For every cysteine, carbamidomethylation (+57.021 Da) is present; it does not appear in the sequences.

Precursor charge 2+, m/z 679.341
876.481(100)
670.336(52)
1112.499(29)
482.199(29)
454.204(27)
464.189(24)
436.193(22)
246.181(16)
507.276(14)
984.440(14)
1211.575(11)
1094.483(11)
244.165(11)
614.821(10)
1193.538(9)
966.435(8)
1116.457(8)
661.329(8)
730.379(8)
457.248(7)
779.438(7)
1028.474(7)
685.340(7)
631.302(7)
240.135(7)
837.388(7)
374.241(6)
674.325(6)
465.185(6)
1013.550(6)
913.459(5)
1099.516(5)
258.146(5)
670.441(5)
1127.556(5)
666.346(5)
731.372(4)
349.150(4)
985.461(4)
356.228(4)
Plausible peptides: {"EGGTHPLYEQVK": 0.99}
Theoretical neutral mass: 1356.6674 Da
Bonds covered: 8 of 11
From protein: Cysteine--tRNA ligase (cysS, O67163)
Residues: 339-350
Observed mass: 1356.667 Da
Stretches of unproven order: G2-T4, Y8-E9
Marked peaks: y2 246.181, y3-H2O 356.228, y3 374.241, a5 454.204, b5-H2O 464.189, b5 482.199, y8++ 507.276, y11++ 614.821, y5 666.346, parent-H2O++ 670.336, b7-H2O 674.325, internal PLYEQV 730.379, y6 779.438, b8-H2O 837.388, y7 876.481, b9-H2O 966.435, b9 984.440, y8 1013.550, b10-H2O 1094.483, b10 1112.499, b11-H2O 1193.538, b11 1211.575

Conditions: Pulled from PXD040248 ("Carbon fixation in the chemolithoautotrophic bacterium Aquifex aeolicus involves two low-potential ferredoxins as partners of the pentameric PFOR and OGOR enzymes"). The sample analysed here came from Aquifex aeolicus. Recorded for this sample: strain: VF5; material: cells; medium: SME mineral medium with thiosulfate under H2/CO2; time: late exponential phase; extract: total protein extract (5% SDS), S-Trap digestion. Digest: trypsin. Spectra were recorded on Q Exactive using HCD fragmentation.